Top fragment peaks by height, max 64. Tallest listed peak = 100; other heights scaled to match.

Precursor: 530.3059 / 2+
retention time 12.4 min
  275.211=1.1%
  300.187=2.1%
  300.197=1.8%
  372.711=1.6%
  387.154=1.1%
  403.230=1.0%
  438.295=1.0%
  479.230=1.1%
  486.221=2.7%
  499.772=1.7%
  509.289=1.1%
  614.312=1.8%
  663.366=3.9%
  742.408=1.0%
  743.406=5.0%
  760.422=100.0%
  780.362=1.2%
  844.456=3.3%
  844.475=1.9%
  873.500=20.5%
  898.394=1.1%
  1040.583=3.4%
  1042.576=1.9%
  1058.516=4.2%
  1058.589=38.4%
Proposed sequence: SVIPSSDVKK, 0.90
Modifications: none; Formula: C46H82N12O16; Error: +0.1 ppm; Matched intensity: 68%; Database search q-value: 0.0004; Neutral mass: 1058.597 Da; Stretches of unproven order: S1-V2, S5-V8
Annotation: 760.422: y7, 873.500: y8, 743.406: y7-NH3, 663.366: y6, 486.221: int PSSDV, 300.187: b3, 614.312: int PSSDVK, 275.211: y2, 742.408: y7-H2O

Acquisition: Cleaved with trypsin. Note that the instrument was timsTOF Pro.